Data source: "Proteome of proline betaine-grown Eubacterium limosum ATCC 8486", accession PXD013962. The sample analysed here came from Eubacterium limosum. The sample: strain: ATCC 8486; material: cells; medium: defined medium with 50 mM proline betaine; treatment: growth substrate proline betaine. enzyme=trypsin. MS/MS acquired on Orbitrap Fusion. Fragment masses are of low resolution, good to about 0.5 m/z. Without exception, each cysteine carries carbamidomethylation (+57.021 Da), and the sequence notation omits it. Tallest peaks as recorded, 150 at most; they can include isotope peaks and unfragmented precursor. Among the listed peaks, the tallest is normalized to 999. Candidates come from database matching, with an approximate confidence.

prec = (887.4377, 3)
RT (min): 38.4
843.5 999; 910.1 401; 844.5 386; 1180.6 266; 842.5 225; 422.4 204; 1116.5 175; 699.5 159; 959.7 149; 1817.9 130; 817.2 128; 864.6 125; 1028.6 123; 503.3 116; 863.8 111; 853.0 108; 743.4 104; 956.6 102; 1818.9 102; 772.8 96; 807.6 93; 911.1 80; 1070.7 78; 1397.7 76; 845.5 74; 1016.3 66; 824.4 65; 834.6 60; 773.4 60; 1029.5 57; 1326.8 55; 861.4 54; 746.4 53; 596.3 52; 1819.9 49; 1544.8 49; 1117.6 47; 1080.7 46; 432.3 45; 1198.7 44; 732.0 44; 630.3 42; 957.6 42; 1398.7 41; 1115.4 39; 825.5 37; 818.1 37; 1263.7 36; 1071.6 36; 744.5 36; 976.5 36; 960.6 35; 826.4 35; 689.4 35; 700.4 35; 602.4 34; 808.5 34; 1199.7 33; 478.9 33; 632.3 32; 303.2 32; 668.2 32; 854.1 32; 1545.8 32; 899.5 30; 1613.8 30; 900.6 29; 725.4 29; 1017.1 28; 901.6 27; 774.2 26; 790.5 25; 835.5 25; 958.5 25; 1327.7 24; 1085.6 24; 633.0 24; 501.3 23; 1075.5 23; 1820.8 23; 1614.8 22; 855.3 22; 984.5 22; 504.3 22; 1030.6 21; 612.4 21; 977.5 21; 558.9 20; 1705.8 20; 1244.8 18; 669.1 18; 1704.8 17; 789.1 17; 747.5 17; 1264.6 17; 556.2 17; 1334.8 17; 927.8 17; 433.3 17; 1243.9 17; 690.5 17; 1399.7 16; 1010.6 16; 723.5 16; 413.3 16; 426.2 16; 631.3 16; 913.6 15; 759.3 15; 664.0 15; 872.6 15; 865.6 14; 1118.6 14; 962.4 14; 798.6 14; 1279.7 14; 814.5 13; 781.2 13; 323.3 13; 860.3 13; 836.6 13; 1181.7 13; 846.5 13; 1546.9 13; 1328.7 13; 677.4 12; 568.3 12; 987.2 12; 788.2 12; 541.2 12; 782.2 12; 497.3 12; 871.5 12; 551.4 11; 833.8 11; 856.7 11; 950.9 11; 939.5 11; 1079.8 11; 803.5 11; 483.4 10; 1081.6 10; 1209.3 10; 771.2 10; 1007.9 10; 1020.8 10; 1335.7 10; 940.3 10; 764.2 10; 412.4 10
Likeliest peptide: TAADAAEIVGEGLQAFCIPGSVAEQR, 0.99
PTMs: only the fixed ones | Elemental formula: C113H182N32O40S | Monoisotopic mass: 2659.2912 Da | Mass error: +0.0 ppm | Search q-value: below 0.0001 | Protein: GGGtGRT protein (B2M23_11425, A0AAC9W3C5) | Residues: 73-98 | Measured neutral mass: 2659.291 Da
Marked peaks: y2+ 303.2 | y8++ 422.4 | y3+ 432.3 | y3+ iso1 433.3 | y9++ 478.9 | b6+ 501.3 | y4+ 503.3 | y4+ iso1 504.3 | y10++ 558.9 | y5+ 602.4 | b7-H2O+ 612.4 | b7+ 630.3 | b7+ iso1 631.3 | y11++ 632.3 | y6+ 689.4 | y6+ iso1 690.5 | b15++ 699.5 | b8-H2O+ 725.4 | y13++ 732.0 | b8+ 743.4 | b8+ iso1 744.5 | y7+ 746.4 | y7+ iso1 747.5 | b16++ 772.8 | y15++ 817.2 | b9-H2O+ 824.4 | b9+ 842.5 | y8+ 843.5 | y8+ iso1 844.5 | b17++ 853.0 | b10+ 899.5 | y17++ 910.1 | y9+ 956.6 | y9+ iso1 957.6 | y18++ 959.7 | y19++ 1016.3 | b11+ 1028.6 | b11+ iso1 1029.5 | y20++ 1080.7 | b12+ 1085.6 | y10+ or y21++ 1116.5 | b13-H2O+ 1180.6 | b13-H2O+ iso1 1181.7 | b13+ 1198.7 | b13+ iso1 1199.7 | y11+ 1263.7 | y11+ iso1 1264.6 | b14+ 1326.8 | b14+ iso1 1327.7 | b15+ 1397.7 | b15+ iso1 1398.7 | b16+ 1544.8 | b16+ iso1 1545.8 | b18+ 1817.9